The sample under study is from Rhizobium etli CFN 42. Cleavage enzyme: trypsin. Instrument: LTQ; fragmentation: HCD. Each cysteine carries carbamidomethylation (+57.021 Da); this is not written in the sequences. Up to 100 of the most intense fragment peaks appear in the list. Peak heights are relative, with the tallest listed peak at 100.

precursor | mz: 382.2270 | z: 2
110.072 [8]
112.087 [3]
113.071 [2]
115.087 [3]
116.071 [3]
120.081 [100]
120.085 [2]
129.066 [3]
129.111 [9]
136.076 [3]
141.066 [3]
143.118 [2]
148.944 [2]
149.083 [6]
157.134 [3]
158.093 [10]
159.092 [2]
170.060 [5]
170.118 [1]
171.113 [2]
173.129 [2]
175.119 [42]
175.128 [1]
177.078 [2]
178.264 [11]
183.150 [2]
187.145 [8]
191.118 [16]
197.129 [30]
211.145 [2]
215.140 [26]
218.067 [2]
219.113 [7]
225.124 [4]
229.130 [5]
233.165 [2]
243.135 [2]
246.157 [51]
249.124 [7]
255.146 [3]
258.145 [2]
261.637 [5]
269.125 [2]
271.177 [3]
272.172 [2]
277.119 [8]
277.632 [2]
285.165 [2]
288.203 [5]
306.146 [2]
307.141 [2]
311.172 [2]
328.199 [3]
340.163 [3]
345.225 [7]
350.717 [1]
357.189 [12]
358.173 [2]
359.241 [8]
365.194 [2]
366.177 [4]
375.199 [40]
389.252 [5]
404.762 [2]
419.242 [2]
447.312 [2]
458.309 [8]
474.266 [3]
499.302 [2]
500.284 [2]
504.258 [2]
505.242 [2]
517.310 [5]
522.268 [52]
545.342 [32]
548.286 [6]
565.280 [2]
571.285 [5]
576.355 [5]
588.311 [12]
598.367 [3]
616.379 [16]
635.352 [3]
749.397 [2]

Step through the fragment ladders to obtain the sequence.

For precursor m/z 382.2270 and charge 2+: neutral mass 762.439 Da.

y ladder, starting at 19.018 for water plus a proton, read from the C-terminus:
y1 175.119: +156.101 = R
y2 288.203: +113.084 = L/I
y3 345.225: +57.022 = G
y4 458.309: +113.084 = L/I
y5 545.342: +87.033 = S
y6 616.379: +71.037 = A
Taking the last y ion from MH+ leaves 147.07 = F

In the b series, reading runs from the N-terminus and begins at a proton (1.007):
b2 219.113: +218.106 = a gap consistent with A + F
b3 306.146: +87.033 = S

The match is FASLGLR (calculated mass 762.439 Da). Caveat: nothing in these steps tells L from I.

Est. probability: 0.99
Fragment assignments:
112.087 → immonium R-NH3
120.081 → immonium F
158.093 → y1-NH3+
175.119 → y1+
191.118 → a2+
219.113 → b2+
258.145 → int(SLG)
271.177 → y2-NH3+
288.203 → y2+
306.146 → b3+
328.199 → y3-NH3+
345.225 → y3+
458.309 → y4+
545.342 → y5+
598.367 → y6-H2O+
616.379 → y6+